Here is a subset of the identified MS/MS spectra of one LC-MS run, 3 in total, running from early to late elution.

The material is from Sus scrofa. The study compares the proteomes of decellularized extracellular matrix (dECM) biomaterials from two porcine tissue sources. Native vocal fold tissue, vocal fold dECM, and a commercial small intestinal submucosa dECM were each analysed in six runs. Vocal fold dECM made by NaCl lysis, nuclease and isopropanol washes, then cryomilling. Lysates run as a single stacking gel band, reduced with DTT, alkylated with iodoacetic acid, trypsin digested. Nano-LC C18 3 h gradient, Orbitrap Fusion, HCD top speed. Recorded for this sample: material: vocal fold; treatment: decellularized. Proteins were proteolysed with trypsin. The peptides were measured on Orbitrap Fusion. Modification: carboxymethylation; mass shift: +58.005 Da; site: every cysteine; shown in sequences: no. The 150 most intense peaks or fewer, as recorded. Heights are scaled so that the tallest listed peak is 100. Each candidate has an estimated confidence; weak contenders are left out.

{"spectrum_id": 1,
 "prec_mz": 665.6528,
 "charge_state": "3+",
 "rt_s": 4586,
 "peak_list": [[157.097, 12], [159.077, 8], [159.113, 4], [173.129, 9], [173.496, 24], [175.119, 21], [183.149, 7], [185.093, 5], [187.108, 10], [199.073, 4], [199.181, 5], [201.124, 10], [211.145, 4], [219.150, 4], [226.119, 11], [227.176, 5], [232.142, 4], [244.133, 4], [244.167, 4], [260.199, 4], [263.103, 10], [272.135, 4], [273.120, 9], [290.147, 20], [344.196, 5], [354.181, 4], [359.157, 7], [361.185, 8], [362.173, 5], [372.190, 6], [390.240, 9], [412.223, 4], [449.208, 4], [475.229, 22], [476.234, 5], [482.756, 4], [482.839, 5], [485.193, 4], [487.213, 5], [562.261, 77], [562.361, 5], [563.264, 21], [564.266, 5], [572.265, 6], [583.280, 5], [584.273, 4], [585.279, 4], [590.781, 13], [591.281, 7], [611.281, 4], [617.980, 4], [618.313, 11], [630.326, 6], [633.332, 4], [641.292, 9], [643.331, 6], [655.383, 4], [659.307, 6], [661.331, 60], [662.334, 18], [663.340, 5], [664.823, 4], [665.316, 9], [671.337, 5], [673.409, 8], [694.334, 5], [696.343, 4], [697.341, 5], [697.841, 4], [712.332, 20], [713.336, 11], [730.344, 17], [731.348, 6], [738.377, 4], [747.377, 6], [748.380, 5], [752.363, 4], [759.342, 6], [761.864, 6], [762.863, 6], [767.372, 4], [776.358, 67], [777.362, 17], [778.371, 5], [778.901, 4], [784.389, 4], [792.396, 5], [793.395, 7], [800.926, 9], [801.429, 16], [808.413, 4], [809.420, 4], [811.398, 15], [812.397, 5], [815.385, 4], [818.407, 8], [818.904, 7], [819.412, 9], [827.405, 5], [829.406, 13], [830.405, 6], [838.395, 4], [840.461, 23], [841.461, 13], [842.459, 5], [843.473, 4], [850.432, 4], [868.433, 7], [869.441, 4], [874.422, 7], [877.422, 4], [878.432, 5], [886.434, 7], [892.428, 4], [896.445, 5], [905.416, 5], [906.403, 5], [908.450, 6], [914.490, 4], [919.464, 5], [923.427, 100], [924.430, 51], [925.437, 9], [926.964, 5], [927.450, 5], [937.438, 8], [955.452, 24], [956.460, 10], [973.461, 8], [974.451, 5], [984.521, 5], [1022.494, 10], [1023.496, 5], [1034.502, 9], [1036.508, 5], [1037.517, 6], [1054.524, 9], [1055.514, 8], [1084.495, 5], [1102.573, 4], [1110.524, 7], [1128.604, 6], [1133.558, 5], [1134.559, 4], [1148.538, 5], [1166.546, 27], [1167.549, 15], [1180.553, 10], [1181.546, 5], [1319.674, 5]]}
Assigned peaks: y1 = 175.119, y2 = 290.147, y3 = 361.185, y4 = 475.229, y5 = 562.261, y6 = 661.331, y7 = 776.358, y8 = 923.427, y9 = 1022.494, y11 = 1166.546, b2 = 159.077, b4 = 273.120, b5 = 372.190, b6 = 487.213, b8 = 659.307, b9 = 730.344, b10 = 829.406, b11 = 886.434, b12 = 973.461, y2-H2O = 272.135, y8-H2O = 905.416, y8-NH3 = 906.403, y11-H2O = 1148.538, b5-H2O = 354.181, b8-H2O = 641.292, b9-H2O = 712.332, b10-H2O = 811.398, b12-H2O = 955.452, b13-H2O = 1054.524, a5 = 344.196, internal GV = 157.097, internal SV-CO = 159.113, internal SV = 187.108, internal FD = 263.103, internal DTAA = 359.157, internal VFD = 362.173, internal SVFD = 449.208, y4 13C = 476.234, y5 13C = 563.264, y5 13C2 = 564.266, y6 13C = 662.334, y6 13C2 = 663.340, b9-H2O 13C = 713.336, b9 13C = 731.348, y7 13C = 777.362, y7 13C2 = 778.371, b10-H2O 13C = 812.397, b10 13C = 830.405, y8 13C = 924.430, y8 13C2 = 925.437, b12-H2O 13C = 956.460, y9 13C = 1023.496, y11 13C = 1167.549
Leading candidate: GTGGVDTAAVGSVFDVSNADR
Certainty: 0.99
Other candidates: none close
PTMs: none

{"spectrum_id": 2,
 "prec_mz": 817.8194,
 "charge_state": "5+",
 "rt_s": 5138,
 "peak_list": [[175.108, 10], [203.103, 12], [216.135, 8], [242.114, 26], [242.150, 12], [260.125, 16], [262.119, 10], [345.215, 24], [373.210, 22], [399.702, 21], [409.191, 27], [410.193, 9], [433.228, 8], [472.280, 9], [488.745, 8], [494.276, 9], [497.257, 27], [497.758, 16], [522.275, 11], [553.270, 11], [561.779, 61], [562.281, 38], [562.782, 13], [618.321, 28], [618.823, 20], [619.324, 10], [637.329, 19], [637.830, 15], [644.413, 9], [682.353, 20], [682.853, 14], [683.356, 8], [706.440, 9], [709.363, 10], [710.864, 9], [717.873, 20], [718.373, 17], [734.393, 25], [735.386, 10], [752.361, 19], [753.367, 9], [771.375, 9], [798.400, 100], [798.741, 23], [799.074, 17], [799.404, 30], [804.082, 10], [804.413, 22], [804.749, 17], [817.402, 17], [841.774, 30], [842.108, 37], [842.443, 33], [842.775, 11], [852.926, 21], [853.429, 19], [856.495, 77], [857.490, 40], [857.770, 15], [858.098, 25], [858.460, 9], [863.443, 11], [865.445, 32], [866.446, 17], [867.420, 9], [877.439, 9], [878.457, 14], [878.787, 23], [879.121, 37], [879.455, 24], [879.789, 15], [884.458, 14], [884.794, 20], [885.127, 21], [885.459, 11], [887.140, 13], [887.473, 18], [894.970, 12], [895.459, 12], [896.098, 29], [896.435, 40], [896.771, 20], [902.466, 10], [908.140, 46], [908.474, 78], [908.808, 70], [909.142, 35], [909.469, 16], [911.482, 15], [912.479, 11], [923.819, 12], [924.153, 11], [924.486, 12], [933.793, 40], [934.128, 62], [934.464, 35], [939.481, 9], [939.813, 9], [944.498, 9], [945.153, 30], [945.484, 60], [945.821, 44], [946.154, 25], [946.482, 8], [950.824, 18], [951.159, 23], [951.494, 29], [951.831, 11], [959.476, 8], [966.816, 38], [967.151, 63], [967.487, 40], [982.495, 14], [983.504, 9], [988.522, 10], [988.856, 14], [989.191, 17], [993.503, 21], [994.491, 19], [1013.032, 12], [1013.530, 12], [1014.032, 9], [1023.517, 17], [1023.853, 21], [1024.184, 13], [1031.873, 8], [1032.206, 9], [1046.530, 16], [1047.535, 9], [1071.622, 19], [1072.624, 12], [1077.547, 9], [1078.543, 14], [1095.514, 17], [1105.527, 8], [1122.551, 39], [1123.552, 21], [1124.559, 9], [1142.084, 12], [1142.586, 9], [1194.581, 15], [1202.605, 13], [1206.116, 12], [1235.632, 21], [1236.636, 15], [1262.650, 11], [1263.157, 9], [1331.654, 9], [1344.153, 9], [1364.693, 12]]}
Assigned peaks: y6 = 644.413, y8 = 856.495, y10 = 1071.622, y16++ = 894.970, y17++ = 944.498, y18++ = 1013.032, y21+++ = 804.082, y22+++ = 841.774, y23+++ = 884.458, y24+++ = 908.140, y25+++ = 950.824, y26+++ = 988.522, b4 = 494.276, b6 = 752.361, b7 = 865.445, b7++ = 433.228, b8 = 993.503, b8++ = 497.257, b9 = 1122.551, b9++ = 561.779, b10 = 1235.632, b10++ = 618.321, b11++ = 682.353, b12++ = 717.873, b15++ = 902.466, b8-NH3++ = 488.745, b9-NH3 = 1105.527, b9-NH3++ = 553.270, b12-NH3++ = 709.363, b8++ 13C = 497.758, b9++ 13C = 562.281, b9++ 13C2 = 562.782, b10++ 13C = 618.823, b10++ 13C2 = 619.324, b11++ 13C = 682.853, b11++ 13C2 = 683.356, b12++ 13C = 718.373, b6 13C = 753.367, y21+++ 13C = 804.413, y21+++ 13C2 = 804.749, y22+++ 13C = 842.108, y22+++ 13C2 = 842.443, y22+++ 13C3 = 842.775, b7 13C = 866.446, y23+++ 13C = 884.794, y23+++ 13C2 = 885.127, y23+++ 13C3 = 885.459, y24+++ 13C = 908.474, y24+++ 13C2 = 908.808, y24+++ 13C3 = 909.142, y25+++ 13C = 951.159, y25+++ 13C2 = 951.494, y25+++ 13C3 = 951.831, y26+++ 13C = 988.856, y26+++ 13C2 = 989.191, y18++ 13C = 1013.530, y18++ 13C2 = 1014.032, y10 13C = 1072.624, b9 13C = 1123.552, b9 13C2 = 1124.559, b10 13C = 1236.636
Leading candidate: KLHDEEIQELQAQIQEQHVQIDM(ox)DVSKPDLTAALR
Certainty: 0.99
Other candidates: none close
PTMs: oxidation on M23

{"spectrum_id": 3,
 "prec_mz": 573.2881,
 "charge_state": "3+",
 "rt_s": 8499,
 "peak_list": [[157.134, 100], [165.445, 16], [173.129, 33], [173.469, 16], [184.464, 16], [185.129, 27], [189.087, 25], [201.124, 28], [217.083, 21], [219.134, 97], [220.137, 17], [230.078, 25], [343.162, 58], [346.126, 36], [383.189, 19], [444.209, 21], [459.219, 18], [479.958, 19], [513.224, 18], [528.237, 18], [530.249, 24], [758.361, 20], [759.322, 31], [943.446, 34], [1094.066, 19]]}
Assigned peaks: y2 = 219.134, b2 = 185.129, b5 = 530.249, b7 = 758.361, b9 = 943.446, y2-H2O = 201.124, a2 = 157.134, internal TS = 189.087, internal SE = 217.083, internal DN = 230.078, internal LDN = 343.162, internal SEE = 346.126, internal NDIT = 444.209, y2 13C = 220.137
Leading candidate: AISEELDNALNDITSL
Certainty: 0.90
Other candidates: none close
PTMs: none